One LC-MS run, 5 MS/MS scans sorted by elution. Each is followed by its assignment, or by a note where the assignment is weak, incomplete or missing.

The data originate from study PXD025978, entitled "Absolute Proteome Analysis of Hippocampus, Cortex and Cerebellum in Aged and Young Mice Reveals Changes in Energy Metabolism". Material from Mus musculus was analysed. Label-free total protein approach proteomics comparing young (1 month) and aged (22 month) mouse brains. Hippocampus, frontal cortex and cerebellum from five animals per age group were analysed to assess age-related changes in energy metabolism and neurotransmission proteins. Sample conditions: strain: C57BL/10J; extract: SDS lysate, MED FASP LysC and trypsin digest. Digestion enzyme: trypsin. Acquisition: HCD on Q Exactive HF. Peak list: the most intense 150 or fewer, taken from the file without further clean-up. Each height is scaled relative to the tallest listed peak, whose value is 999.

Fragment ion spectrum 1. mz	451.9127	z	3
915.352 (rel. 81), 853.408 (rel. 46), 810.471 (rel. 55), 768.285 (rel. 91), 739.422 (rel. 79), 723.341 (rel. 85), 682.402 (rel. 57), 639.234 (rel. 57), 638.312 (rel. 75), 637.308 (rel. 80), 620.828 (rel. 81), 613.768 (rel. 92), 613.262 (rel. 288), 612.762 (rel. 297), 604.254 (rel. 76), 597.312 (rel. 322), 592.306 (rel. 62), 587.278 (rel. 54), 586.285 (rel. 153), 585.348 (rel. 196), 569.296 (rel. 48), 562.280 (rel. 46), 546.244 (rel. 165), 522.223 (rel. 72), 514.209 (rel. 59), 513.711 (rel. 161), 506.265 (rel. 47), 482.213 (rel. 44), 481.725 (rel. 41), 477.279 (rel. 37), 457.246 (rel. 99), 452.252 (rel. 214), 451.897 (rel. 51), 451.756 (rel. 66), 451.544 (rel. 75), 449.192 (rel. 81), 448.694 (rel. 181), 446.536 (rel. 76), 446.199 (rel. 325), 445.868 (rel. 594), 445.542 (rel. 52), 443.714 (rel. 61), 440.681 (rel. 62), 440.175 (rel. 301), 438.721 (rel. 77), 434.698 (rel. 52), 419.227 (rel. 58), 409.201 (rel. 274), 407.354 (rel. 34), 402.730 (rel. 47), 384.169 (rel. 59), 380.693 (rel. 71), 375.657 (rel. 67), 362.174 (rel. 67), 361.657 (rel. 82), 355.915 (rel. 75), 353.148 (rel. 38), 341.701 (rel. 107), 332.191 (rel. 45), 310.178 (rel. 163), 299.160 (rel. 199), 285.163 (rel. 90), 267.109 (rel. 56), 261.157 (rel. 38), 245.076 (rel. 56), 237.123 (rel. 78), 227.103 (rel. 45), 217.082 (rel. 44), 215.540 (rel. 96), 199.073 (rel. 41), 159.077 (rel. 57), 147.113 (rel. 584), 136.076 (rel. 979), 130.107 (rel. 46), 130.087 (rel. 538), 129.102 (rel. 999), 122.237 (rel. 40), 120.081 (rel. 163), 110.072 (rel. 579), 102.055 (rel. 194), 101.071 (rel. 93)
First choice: LGSASQAGPPGGARK, 0.80; or anything else, 0.20
Precursor neutral mass: 1352.716 Da
Marked peaks: 101.071 imm Q, 129.102 y1-H2O, 130.087 y1-NH3, 130.107 y1-H2O M+1, 147.113 y1, 341.701 y7^2, 585.348 y6, 592.306 y13^2, 597.312 b7-H2O, 620.828 y14^2, 682.402 y7, 739.422 y8, 810.471 y9

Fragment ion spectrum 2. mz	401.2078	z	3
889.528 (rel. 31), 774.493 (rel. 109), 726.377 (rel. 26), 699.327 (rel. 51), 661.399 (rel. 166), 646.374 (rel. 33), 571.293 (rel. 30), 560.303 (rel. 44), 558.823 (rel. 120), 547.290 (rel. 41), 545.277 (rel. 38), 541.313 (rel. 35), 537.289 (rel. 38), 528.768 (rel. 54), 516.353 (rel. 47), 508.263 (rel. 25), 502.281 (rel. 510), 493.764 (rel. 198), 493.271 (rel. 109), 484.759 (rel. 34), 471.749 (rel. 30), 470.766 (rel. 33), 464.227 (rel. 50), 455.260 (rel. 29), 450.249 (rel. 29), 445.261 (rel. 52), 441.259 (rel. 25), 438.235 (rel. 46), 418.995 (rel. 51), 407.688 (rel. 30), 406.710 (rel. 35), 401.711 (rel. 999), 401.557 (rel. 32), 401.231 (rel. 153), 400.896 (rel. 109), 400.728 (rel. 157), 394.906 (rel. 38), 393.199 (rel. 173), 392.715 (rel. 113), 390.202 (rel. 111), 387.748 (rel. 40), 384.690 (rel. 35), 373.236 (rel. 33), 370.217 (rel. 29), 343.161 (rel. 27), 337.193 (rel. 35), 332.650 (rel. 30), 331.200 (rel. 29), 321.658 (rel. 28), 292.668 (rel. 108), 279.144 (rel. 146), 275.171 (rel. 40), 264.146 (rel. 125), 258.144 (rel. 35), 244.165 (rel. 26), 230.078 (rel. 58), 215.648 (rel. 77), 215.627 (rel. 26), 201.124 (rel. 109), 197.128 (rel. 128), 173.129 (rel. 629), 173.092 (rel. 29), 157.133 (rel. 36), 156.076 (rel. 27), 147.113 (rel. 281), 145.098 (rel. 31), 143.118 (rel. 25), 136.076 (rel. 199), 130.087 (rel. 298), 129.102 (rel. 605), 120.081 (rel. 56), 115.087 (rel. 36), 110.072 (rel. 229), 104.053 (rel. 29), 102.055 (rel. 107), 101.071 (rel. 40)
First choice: GHRGFSGLDGAK, 0.75; or anything else, 0.25
Precursor neutral mass: 1200.602 Da
Marked peaks: 110.072 imm H, 120.081 imm F, 129.102 y1-H2O, 130.087 y1-NH3, 147.113 y1, 201.124 y2-NH3, 258.144 y3-NH3, 275.171 y3, 321.658 b6^2, 343.161 int GLDG, 390.202 y4, 406.710 b8^2, 464.227 b9^2, 560.303 y6, 699.327 b7

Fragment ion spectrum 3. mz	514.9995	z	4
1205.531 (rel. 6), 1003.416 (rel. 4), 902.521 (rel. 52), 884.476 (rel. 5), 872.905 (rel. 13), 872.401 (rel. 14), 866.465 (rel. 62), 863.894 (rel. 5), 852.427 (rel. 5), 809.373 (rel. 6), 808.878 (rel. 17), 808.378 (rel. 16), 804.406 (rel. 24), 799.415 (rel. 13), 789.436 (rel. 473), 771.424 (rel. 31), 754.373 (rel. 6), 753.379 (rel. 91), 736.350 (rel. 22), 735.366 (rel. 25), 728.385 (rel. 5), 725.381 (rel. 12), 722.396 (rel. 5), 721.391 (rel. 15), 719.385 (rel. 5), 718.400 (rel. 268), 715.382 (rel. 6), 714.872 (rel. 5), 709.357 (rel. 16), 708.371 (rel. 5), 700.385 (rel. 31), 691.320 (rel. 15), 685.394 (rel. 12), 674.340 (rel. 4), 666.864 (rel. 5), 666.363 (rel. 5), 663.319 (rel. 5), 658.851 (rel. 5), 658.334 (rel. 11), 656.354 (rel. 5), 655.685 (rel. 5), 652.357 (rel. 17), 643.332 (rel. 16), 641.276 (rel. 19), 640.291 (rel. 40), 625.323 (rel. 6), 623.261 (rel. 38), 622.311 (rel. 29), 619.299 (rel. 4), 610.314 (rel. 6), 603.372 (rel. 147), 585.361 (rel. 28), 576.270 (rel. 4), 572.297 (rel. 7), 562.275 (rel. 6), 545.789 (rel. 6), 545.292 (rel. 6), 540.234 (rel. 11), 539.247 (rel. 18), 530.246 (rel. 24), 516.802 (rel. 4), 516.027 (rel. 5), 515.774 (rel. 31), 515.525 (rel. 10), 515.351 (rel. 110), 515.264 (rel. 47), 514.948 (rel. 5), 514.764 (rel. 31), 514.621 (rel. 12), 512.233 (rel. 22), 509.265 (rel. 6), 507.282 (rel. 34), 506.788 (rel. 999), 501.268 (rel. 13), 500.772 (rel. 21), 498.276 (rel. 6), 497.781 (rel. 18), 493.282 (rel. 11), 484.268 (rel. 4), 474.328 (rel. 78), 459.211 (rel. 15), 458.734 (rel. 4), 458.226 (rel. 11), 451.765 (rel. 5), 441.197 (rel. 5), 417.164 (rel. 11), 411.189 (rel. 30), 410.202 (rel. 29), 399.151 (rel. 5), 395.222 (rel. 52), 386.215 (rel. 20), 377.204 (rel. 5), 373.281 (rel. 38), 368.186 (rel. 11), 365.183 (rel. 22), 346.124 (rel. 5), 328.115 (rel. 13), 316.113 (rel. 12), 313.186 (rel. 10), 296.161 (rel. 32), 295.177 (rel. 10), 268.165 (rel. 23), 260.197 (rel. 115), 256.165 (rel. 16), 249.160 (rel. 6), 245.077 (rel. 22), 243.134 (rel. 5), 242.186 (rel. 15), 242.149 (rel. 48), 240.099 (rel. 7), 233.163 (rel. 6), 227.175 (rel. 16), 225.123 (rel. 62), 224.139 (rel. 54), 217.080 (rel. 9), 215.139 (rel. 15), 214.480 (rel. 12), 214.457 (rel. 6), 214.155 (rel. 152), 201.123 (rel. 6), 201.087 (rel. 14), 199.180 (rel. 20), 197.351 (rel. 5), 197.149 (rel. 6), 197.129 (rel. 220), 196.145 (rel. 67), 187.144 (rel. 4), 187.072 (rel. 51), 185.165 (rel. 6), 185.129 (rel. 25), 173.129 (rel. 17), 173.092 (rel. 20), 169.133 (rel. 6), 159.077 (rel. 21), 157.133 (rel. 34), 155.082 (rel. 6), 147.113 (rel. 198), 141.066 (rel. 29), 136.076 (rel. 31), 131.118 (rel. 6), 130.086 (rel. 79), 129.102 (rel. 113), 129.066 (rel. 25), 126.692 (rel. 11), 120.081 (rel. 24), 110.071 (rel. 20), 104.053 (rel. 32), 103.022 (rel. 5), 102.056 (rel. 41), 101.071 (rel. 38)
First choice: LAEQAERYDEMVESMKK, 0.85; or anything else, 0.15
Theoretical neutral mass: 2055.9605 Da; Cleavages seen: 7 of 16; Precursor neutral mass: 2055.969 Da
Marked peaks: 101.071 imm Q, 102.056 imm E, 104.053 imm M, 129.102 y1-H2O, 130.086 y1-NH3, 136.076 imm Y, 147.113 y1, 157.133 a2, 185.129 b2, 296.161 b3-H2O, 493.282 y4, 530.246 b9-NH3^2, 539.247 y13^3, 540.234 y9-NH3^2, 721.391 y6, 722.396 y6 M+1, 808.378 y13^2, 808.878 y13^2 M+1, 809.373 y13^2 M+2, 852.427 y7, 863.894 y14-NH3^2, 872.401 y14^2, 872.905 y14^2 M+1, 1205.531 b10
Another precursor seems to contribute: QLADETLLK (2+), giving 242.149 b2, 260.197 y2, 313.186 b3, 373.281 y3, 474.328 y4, 603.372 y5, 718.400 y6, 789.436 y7, 884.476 b8, 902.521 y8

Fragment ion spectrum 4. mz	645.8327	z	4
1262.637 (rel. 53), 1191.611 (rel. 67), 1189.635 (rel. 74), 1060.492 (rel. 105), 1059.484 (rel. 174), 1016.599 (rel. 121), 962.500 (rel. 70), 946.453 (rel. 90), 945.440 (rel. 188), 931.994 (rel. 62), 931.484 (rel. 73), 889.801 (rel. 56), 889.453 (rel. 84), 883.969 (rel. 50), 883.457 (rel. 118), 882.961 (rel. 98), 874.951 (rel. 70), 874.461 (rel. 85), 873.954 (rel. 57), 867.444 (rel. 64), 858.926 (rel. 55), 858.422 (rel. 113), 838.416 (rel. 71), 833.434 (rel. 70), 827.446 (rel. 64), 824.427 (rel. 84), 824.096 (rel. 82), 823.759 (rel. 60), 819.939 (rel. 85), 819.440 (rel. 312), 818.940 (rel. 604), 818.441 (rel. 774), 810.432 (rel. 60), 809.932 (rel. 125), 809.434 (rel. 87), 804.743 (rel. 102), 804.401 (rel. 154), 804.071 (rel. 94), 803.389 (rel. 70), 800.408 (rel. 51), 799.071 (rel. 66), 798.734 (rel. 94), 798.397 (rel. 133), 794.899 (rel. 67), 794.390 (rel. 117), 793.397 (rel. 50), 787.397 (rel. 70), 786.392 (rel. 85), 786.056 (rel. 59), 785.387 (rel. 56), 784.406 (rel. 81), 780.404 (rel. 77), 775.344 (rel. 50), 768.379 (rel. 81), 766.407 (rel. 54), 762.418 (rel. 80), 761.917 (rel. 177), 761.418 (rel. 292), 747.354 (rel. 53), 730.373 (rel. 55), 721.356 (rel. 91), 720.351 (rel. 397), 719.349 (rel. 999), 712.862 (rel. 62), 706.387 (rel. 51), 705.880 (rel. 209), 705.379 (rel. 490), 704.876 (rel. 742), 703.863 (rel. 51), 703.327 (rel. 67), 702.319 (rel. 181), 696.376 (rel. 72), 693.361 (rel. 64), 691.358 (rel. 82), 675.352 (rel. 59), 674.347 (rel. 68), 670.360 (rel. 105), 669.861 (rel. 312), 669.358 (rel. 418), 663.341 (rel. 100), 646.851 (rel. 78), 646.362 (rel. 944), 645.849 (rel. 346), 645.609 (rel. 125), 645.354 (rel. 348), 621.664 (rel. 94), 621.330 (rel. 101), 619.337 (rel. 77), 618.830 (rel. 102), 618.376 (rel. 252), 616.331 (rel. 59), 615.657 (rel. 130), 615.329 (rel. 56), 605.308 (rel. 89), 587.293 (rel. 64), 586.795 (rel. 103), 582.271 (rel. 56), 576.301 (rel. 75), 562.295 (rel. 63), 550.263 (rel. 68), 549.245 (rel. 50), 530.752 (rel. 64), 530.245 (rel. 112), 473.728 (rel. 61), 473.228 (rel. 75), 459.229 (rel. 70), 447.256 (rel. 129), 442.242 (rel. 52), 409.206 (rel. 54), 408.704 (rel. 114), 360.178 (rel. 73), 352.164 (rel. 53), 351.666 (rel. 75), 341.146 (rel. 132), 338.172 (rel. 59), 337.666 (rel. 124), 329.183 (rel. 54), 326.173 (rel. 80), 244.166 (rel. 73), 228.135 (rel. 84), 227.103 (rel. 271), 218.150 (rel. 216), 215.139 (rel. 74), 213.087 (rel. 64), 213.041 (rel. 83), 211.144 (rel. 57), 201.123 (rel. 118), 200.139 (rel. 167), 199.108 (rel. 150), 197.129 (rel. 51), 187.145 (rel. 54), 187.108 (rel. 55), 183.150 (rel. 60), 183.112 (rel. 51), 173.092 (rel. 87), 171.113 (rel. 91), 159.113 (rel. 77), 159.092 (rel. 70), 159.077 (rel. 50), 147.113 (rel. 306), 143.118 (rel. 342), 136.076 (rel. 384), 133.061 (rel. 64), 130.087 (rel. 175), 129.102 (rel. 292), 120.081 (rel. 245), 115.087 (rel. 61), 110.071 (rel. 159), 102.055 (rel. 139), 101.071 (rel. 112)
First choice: GIDRYNPENLATLERYVETQAK, 0.99
Theoretical neutral mass: 2579.2980 Da; Cleavages seen: 15 of 21; Precursor neutral mass: 2579.302 Da
Marked peaks: 101.071 imm Q, 102.055 imm E, 129.102 y1-H2O, 130.087 y1-NH3, 136.076 imm Y, 143.118 a2, 147.113 y1, 171.113 b2, 173.092 int AT, 187.145 int TL-CO, 197.129 int TL-H2O, 199.108 int PE-CO, 200.139 y2-H2O, 201.123 y2-NH3, 215.139 int TL, 218.150 y2, 227.103 int PE, 228.135 int NL, 329.183 y3-NH3, 341.146 int NPE, 351.666 b6-NH3^2, 352.164 b6-NH3^2 M+1, 360.178 b6^2, 408.704 b7^2, 409.206 b7^2 M+1, 442.242 b4, 447.256 y4, 473.228 b8^2, 473.728 b8^2 M+1, 530.245 b9^2, 530.752 b9^2 M+1, 549.245 int DRYN, 562.295 y9^2, 576.301 y5, 586.795 b10^2, 587.293 b10^2 M+1, 605.308 b5, 618.830 y10^2, 619.337 y10^2 M+1, 621.330 y16^3, 621.664 y16^3 M+1, 669.358 y11^2, 669.861 y11^2 M+1, 670.360 y11^2 M+2, 691.358 a6, 702.319 b6-NH3, 703.327 b6-NH3 M+1, 704.876 y12^2, 705.379 y12^2 M+1, 705.880 y12^2 M+2, 706.387 y12^2 M+3, 719.349 b6, 720.351 b6 M+1, 721.356 b6 M+2, 761.418 y13^2, 761.917 y13^2 M+1, 762.418 y13^2 M+2, 785.387 b14-NH3^2, 798.397 b7-H2O, 804.071 y20^3, 804.401 y20^3 M+1, 809.434 y14-H2O^2, 809.932 y14-NH3^2, 810.432 y14-NH3^2 M+1, 818.441 y14^2, 818.940 y14^2 M+1, 819.440 y14^2 M+2, 819.939 y14^2 M+3, 873.954 y15-H2O^2, 874.461 y15-H2O^2 M+1, 882.961 y15^2, 883.457 y15^2 M+1, 931.484 y16^2, 931.994 y16^2 M+1, 945.440 b8, 1059.484 b9, 1060.492 b9 M+1

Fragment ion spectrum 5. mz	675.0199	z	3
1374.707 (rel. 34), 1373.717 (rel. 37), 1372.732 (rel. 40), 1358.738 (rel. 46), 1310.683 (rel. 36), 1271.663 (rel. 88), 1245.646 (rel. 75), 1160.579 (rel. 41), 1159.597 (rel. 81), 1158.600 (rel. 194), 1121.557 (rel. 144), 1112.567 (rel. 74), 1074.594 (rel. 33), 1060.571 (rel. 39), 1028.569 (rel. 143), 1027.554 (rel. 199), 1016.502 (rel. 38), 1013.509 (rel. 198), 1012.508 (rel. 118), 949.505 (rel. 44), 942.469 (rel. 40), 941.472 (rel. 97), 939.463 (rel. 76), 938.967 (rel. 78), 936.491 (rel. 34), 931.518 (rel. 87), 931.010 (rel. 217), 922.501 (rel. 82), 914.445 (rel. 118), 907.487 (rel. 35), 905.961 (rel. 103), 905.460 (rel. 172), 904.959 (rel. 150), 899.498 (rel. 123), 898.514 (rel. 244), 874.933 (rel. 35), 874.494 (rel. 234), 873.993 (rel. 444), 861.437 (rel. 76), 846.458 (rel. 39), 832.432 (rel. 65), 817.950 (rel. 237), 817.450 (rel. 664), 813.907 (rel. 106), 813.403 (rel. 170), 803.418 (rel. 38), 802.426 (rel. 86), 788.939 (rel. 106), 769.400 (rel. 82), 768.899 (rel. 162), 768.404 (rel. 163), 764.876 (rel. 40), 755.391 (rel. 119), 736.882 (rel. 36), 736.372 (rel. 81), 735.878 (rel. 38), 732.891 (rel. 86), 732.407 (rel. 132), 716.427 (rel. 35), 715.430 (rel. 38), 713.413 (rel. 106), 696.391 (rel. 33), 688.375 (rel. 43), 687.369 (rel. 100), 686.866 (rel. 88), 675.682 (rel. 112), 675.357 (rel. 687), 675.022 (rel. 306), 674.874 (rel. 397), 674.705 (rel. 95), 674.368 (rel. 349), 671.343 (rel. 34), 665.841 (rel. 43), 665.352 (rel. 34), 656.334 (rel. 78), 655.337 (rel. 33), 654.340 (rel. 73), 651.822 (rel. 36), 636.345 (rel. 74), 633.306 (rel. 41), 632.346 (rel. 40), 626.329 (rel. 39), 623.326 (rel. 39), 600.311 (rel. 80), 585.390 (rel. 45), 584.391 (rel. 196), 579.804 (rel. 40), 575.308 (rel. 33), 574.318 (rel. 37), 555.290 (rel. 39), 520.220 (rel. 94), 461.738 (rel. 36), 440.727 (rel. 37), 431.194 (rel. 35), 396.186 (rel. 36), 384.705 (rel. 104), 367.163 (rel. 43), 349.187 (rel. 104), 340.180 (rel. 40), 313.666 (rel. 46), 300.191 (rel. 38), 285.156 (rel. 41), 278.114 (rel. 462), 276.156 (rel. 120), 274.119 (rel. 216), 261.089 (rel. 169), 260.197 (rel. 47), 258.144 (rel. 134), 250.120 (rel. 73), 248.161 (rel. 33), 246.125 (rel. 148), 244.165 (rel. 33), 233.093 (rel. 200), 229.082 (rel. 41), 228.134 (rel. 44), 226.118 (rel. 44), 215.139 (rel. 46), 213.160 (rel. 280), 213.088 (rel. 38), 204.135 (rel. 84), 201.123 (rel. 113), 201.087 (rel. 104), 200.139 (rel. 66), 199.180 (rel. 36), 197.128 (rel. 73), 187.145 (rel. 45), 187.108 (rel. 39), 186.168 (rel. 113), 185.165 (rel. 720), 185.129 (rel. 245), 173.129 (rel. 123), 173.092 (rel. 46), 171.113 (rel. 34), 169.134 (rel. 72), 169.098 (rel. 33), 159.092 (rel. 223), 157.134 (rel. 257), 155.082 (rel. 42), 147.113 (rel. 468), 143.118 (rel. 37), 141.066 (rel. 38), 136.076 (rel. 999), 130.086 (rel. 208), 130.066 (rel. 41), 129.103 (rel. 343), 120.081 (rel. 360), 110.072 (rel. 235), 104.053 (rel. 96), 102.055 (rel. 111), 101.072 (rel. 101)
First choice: QAAAAAAAAAATAAWTGTTFTK, 0.40; or anything else, 0.60
Precursor neutral mass: 2022.038 Da
Marked peaks: 101.072 a1, 120.081 imm F, 129.103 y1-H2O, 130.086 y1-NH3, 147.113 y1, 159.092 imm W, 248.161 y2, 396.186 b5-NH3, 555.290 b7, 626.329 b8, 636.345 y6-H2O, 654.340 y6, 755.391 y7, 768.404 b10, 769.400 b10 M+1, 832.432 y18-H2O^2, 938.967 y21-H2O^2, 939.463 y21-H2O^2 M+1, 941.472 y8, 942.469 y8 M+1, 1012.508 y9